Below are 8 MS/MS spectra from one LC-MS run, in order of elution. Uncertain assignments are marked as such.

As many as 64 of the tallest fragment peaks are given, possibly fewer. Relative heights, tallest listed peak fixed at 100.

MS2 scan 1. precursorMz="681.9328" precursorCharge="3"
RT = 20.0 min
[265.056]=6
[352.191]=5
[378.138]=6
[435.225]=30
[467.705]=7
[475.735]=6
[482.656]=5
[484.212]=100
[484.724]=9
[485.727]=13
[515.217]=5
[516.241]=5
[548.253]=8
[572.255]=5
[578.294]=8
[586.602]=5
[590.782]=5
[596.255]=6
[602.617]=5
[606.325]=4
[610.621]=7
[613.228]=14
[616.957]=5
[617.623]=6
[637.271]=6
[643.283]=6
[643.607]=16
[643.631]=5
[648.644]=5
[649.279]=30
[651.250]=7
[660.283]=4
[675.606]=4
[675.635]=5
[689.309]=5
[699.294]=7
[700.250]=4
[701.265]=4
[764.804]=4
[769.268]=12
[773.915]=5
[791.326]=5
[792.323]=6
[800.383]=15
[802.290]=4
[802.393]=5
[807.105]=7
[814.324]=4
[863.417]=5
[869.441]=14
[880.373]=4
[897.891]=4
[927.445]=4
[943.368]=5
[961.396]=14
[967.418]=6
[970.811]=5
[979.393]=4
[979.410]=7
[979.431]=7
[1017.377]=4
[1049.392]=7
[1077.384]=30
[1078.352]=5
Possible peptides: {"TS[+79.9663]SKESS[+79.9663]PIPS[+79.9663]PTSDRK": "30%", "T[+79.9663]SSKESS[+79.9663]PIPS[+79.9663]PTSDRK": "25%", "TSS[+79.9663]KESS[+79.9663]PIPS[+79.9663]PTSDRK": "25%", "TSSKES[+79.9663]S[+79.9663]PIPS[+79.9663]PTSDRK": "10%", "none of these": "10%"}
Annotated peaks (top candidate):
| m/z | ion |
|---|---|
| 606.325 | y5 |
| 352.191 | y6(2+) |
| 967.418 | y8 |
| 484.212 | y8(2+) |
| 613.228 | b5 |
| 700.250 | b6 |
| 482.656 | b8(2+) |
| 1077.384 | b9 |
| 869.441 | y8-H3PO4 |
| 435.225 | y8-H3PO4(2+) |
| 769.268 | b7-H3PO4 |
| 979.410 | b9-H3PO4 |
| 764.804 | b14-H3PO4(2+) |
| 1049.392 | a9 |
| 649.279 | prec-H3PO4(3+) |
| 265.056 | internal S[+79.9663]P |

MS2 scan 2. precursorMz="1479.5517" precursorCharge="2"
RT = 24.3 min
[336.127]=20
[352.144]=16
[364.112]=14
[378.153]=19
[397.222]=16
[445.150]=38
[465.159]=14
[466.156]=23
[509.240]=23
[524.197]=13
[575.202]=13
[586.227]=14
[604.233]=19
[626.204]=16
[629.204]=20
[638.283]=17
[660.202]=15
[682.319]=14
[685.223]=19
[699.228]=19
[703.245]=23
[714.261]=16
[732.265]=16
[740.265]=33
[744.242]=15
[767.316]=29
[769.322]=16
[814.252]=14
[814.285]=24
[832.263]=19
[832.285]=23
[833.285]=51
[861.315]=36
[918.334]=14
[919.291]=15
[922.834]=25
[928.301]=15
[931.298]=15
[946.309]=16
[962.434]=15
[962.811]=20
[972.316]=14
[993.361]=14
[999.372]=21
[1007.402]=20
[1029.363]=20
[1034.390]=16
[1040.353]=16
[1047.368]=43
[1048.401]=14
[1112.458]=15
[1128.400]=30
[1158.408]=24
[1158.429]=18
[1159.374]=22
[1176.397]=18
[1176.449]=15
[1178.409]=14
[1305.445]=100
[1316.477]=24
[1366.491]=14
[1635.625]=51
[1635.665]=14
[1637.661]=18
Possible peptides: {"GEEEEEEEEDEPVPEAPS[+79.9663]PT[+79.9663]QERR selected as M+1": "40%", "GEEEEEEEEDEPVPEAPS[+79.9663]PT[+79.9663]Q[+0.9840]ERR": "10%", "none of these": "50%"}
Annotated peaks (top candidate):
| m/z | ion |
|---|---|
| 769.322 | y5 |
| 445.150 | b4 |
| 703.245 | b6 |
| 832.285 | b7 |
| 685.223 | b6-H2O |
| 814.285 | b7-H2O |
| 833.285 | b7 iso1 |

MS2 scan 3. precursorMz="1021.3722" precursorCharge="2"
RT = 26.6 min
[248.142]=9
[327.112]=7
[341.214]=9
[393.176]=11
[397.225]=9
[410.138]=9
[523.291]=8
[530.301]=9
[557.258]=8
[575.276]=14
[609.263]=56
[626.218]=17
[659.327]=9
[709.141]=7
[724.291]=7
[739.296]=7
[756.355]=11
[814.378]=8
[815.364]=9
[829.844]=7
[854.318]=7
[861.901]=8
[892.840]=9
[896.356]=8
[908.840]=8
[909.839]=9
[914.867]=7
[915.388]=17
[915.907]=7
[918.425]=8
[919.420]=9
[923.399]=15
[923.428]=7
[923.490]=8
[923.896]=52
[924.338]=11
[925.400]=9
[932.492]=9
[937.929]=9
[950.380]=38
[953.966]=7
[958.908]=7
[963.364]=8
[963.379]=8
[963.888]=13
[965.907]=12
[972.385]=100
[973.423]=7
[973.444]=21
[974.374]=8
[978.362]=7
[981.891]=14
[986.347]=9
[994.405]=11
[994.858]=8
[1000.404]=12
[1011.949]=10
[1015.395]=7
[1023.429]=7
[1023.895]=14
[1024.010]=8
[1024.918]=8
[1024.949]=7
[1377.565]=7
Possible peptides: {"KNS[+79.9663]TDLDS[+79.9663]APEDPTS[+79.9663]PK": "25%", "KNST[+79.9663]DLDS[+79.9663]APEDPTS[+79.9663]PK": "10%", "KNS[+79.9663]TDLDS[+79.9663]APEDPT[+79.9663]SPK": "5%", "none of these": "60%"}
Annotated peaks (top candidate):
| m/z | ion |
|---|---|
| 609.263 | y5 |
| 724.291 | y6 |
| 950.380 | y8 |
| 410.138 | b3 |
| 626.218 | b5 |
| 739.296 | b6 |
| 854.318 | b7 |
| 923.428 | y9-H3PO4 |
| 756.355 | b7-H3PO4 |
| 994.405 | b9-H3PO4 |
| 972.385 | prec-H3PO4(2+) |

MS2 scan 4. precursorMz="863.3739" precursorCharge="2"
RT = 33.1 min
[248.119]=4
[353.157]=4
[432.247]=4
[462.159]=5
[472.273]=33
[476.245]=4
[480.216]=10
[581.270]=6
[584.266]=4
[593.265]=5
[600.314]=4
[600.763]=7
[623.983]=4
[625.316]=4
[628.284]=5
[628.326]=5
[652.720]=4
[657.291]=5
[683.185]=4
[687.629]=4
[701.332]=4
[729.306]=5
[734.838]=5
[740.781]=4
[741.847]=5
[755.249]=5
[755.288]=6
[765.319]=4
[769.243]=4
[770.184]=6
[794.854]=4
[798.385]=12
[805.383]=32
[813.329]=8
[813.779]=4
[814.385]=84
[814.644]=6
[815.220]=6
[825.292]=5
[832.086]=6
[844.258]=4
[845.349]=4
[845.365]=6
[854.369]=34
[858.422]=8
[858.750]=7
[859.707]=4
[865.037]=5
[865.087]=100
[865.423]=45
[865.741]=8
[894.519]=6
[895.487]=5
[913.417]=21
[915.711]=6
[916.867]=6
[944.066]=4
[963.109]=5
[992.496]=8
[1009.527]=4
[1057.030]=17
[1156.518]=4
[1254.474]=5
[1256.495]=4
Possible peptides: {"HGGTGFAGIDSSS[+79.9663]PEVK": "60%", "HGGTGFAGIDS[+79.9663]SSPEVK": "20%", "HGGTGFAGIDSS[+79.9663]SPEVK": "15%"}
Annotated peaks (top candidate):
| m/z | ion |
|---|---|
| 472.273 | y4 |
| 813.329 | y7 |
| 794.854 | y16(2+) |
| 353.157 | b4 |
| 628.284 | b7 |
| 798.385 | b9 |
| 913.417 | b10 |
| 1254.474 | b13 |
| 740.781 | b15(2+) |
| 628.326 | y6-H3PO4 |
| 729.306 | y14-NH3(2+) |
| 1156.518 | b13-H3PO4 |
| 814.385 | prec-H3PO4(2+) |
| 854.369 | prec-H2O(2+) |

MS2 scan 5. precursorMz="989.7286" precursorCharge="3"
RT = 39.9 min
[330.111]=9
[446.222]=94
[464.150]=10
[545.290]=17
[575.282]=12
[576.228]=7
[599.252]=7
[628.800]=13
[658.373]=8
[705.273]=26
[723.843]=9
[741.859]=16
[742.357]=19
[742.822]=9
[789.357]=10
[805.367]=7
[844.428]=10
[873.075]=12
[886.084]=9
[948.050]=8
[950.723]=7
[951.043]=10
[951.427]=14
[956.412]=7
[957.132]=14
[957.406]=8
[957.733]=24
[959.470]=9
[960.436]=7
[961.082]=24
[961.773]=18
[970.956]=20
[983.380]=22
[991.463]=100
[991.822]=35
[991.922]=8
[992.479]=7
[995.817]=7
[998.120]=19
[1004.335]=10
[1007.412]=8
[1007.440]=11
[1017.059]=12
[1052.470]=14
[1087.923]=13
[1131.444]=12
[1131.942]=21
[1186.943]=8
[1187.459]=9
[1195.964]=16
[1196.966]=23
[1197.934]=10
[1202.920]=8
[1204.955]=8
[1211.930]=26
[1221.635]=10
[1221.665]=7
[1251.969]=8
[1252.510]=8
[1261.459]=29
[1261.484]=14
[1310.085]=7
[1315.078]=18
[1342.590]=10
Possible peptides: {"DTMDLESS[+79.9663]SSEEEKEDDDDALVPDSK selected as M+1": "30%", "DTMDLESSSS[+79.9663]EEEKEDDDDALVPDSK selected as M+1": "25%", "DTMDLESSS[+79.9663]SEEEKEDDDDALVPDSK selected as M+1": "25%", "none of these": "20%"}
Annotated peaks (top candidate):
| m/z | ion |
|---|---|
| 446.222 | y4 |
| 545.290 | y5 |
| 658.373 | y6 |
| 844.428 | y8 |
| 959.470 | y9 |
| 723.843 | y13(2+) |
| 1087.923 | y19(2+) |
| 1131.444 | y20(2+) |
| 1195.964 | y21(2+) |
| 1252.510 | y22(2+) |
| 951.043 | y25(3+) |
| 576.228 | b5 |
| 705.273 | b6 |
| 1004.335 | b17(2+) |
| 1186.943 | y21-H2O(2+) |
| 1187.459 | y21-NH3(2+) |
| 330.111 | b3-H2O |
| 995.817 | b17-NH3(2+) |
| 1202.920 | b21-NH3(2+) |
| 1251.969 | b22-H2O(2+) |
| 983.380 | prec-H2O(3+) |
| 1131.942 | y20(2+) iso1 |

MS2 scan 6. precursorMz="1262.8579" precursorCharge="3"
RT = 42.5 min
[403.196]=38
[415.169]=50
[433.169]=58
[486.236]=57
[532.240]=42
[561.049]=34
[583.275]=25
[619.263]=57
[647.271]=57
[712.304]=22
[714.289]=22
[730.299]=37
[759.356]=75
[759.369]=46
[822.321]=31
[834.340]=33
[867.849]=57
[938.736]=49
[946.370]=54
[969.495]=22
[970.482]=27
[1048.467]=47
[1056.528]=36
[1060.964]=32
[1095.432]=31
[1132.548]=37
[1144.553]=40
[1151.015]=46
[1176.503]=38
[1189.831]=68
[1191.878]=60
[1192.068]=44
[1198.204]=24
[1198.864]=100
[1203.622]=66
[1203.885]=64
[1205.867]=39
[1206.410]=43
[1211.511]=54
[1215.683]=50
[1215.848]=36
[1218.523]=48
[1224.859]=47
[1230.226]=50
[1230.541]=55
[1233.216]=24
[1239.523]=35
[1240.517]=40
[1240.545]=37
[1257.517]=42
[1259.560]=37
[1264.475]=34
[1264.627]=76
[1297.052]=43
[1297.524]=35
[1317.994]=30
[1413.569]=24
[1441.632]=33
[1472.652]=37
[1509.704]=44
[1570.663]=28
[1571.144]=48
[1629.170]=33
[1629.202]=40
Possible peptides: {"MAETVDTSEMVN[+0.9840]GATEQRTS[+79.9663]S[+79.9663]KESSPIPSPTSDR": "80%", "none of these": "20%"}
Annotated peaks:
| m/z | ion |
|---|---|
| 759.369 | y7 |
| 969.495 | y9 |
| 1056.528 | y10 |
| 867.849 | y15(2+) |
| 1239.523 | y22(2+) |
| 1297.052 | y23(2+) |
| 1570.663 | y28(2+) |
| 433.169 | b4 |
| 532.240 | b5 |
| 647.271 | b6 |
| 1095.432 | b10 |
| 1230.541 | y22-H2O(2+) |
| 415.169 | b4-H2O |
| 730.299 | b7-H2O |
| 946.370 | b9-H2O |
| 1176.503 | b11-H2O |
| 1230.226 | prec-H3PO4(3+) |

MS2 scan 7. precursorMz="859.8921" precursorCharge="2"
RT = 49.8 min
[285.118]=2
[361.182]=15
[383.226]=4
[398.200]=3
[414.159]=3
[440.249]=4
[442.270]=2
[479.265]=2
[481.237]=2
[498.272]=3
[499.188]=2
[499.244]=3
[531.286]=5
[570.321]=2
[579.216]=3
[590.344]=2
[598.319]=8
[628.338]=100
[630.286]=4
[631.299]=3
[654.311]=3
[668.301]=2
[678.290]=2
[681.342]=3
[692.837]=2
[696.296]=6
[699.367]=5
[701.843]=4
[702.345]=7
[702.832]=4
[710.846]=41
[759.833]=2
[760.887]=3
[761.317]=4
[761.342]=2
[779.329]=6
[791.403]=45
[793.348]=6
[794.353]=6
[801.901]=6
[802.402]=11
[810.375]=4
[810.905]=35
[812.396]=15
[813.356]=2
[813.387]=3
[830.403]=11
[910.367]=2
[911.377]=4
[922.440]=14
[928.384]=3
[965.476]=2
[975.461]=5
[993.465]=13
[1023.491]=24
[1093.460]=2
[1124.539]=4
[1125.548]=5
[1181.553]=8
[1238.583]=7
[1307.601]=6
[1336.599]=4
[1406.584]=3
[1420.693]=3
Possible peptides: {"TVLS[+79.9663]GGTTMYPGIADR": "99%"}
Annotated peaks:
| m/z | ion |
|---|---|
| 361.182 | y3 |
| 531.286 | y5 |
| 628.338 | y6 |
| 791.403 | y7 |
| 922.440 | y8 |
| 1023.491 | y9 |
| 1124.539 | y10 |
| 1181.553 | y11 |
| 1238.583 | y12 |
| 759.833 | y14(2+) |
| 696.296 | b7 |
| 928.384 | b9 |
| 1307.601 | y13-H3PO4 |
| 654.311 | y13-H3PO4(2+) |
| 1420.693 | y14-H3PO4 |
| 710.846 | y14-H3PO4(2+) |
| 383.226 | b4-H3PO4 |
| 440.249 | b5-H3PO4 |
| 598.319 | b7-H3PO4 |
| 678.290 | b7-H2O |
| 699.367 | b8-H3PO4 |
| 779.329 | b8-H2O |
| 830.403 | b9-H3PO4 |
| 910.367 | b9-H2O |
| 993.465 | b10-H3PO4 |
| 668.301 | a7 |
| 810.905 | prec-H3PO4(2+) |
| 1125.548 | y10 iso1 |

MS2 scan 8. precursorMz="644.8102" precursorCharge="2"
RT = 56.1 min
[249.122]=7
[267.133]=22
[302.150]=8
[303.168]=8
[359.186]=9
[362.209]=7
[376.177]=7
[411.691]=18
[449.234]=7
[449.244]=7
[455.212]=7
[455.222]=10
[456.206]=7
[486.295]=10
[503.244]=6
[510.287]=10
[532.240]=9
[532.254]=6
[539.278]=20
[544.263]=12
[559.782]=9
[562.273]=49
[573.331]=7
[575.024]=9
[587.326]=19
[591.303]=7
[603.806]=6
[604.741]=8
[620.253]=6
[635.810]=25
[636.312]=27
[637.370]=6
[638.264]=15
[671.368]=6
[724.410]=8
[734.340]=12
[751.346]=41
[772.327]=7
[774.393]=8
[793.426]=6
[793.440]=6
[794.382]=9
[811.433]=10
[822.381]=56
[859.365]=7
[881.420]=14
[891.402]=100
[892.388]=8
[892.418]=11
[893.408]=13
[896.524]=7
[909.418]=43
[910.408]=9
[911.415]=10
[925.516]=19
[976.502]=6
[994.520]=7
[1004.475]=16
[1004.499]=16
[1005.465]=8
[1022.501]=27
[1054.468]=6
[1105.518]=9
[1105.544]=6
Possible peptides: {"RS[+79.9663]NLSLASLTF": "65%", "RSNLS[+79.9663]LASLTF": "35%"}
Annotated peaks (top candidate):
| m/z | ion |
|---|---|
| 267.133 | y2 |
| 638.264 | b5 |
| 751.346 | b6 |
| 376.177 | b6(2+) |
| 822.381 | b7 |
| 411.691 | b7(2+) |
| 909.418 | b8 |
| 455.212 | b8(2+) |
| 1022.501 | b9 |
| 562.273 | b10(2+) |
| 249.122 | y2-H2O |
| 362.209 | y3-H2O |
| 449.244 | y4-H2O |
| 620.253 | b5-H2O |
| 724.410 | b7-H3PO4 |
| 811.433 | b8-H3PO4 |
| 891.402 | b8-H2O |
| 892.388 | b8-NH3 |
| 1004.499 | b9-H2O |
| 1005.465 | b9-NH3 |
| 503.244 | b9-NH3(2+) |
| 1105.544 | b10-H2O |
| 881.420 | a8 |
| 635.810 | prec-H2O(2+) |
| 636.312 | prec-NH3(2+) |

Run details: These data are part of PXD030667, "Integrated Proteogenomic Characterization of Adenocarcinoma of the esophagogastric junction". Sample source (organism): Homo sapiens. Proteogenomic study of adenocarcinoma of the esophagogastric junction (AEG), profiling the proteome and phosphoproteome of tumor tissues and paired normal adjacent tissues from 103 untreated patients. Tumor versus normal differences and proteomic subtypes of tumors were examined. The enzyme used for digestion was trypsin. The peptides were measured on autoflex.